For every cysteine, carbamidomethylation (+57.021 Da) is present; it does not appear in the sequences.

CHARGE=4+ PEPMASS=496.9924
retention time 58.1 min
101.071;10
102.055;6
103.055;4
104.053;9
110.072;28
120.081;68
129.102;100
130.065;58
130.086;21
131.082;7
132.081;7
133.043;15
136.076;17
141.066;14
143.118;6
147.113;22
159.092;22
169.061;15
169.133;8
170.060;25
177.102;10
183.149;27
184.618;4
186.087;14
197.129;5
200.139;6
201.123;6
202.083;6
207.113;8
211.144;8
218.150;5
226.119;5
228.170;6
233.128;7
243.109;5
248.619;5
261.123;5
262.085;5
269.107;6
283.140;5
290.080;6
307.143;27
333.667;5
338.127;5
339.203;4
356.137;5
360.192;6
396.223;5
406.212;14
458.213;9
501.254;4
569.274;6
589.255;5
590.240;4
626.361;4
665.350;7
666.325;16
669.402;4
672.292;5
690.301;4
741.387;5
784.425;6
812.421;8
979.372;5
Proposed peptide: WRDMTCEVKLPYVCK
Assignment confidence: 99%
Modifications: only the fixed ones
Calculated monoisotopic mass: 1983.9369 Da
Error: +1.8 ppm
Cleavages seen: 9 of 14
From protein: Regenerating islet-derived protein 3-beta (Reg3b, P35230)
Organism: Mus musculus
Residues the ladder does not order: W1-D3, C6-E7, V8-L10
Fragment assignments: 102.055 = imm(E) | 104.053 = imm(M) | 129.102 = y(1)-H2O | 130.086 = y(1)-NH3 | 133.043 = imm(C(cam)) | 136.076 = imm(Y) | 147.113 = y(1) | 159.092 = imm(W) | 307.143 = y(2) | 333.667 = y(5) 2+ | 360.192 = PYV internal | 406.212 = y(3) | 458.213 = b(3) | 569.274 = y(4) | 589.255 = b(4) | 666.325 = y(5) | 672.292 = b(5)-H2O | 690.301 = b(5) | 979.372 = b(7)

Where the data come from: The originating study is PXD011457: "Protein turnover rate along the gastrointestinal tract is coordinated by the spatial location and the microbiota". Species of origin: Mus musculus. Conditions of this sample: fraction: SAX fraction pH 3. The digestion used trypsin. Precursors were fragmented using HCD.